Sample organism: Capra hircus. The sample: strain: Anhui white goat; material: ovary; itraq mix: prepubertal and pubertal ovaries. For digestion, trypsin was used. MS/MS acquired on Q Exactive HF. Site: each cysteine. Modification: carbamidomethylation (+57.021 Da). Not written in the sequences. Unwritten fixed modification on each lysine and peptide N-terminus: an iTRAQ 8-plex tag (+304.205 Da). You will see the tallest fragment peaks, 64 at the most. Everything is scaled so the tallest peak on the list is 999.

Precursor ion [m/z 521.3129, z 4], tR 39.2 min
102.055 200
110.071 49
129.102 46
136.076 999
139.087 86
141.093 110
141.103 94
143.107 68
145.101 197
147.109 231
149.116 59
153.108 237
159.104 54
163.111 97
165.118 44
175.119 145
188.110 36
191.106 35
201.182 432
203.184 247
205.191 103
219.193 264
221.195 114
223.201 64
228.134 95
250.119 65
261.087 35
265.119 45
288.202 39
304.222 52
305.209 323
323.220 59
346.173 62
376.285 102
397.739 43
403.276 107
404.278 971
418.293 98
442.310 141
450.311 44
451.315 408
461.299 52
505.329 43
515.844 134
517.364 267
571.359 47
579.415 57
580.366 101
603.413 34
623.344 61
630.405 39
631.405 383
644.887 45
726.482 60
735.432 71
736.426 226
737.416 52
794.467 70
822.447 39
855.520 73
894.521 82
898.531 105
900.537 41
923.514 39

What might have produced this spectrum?
#1 VINYEEFKK | confident, 99%

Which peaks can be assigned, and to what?
451.315: y1
442.310: y2++
515.844: y3++
580.366: y4++
644.887: y5++
404.278: b1
517.364: b2
631.405: b3
794.467: b4
923.514: b5
571.359: y4-H2O++
376.285: a1
603.413: a3
228.134: int IN
102.055: imm. E
136.076: imm. Y
305.209: tag ion

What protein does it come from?
Tubulin polymerization-promoting protein family member 3 (TPPP3, A0A452FI38), residues 69 to 77; the same sequence is also encoded elsewhere (other genes: 1).

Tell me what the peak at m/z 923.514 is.
m/z 923.514 is assigned as b5, that is, the first 5 residues (VINYE), charge 1+.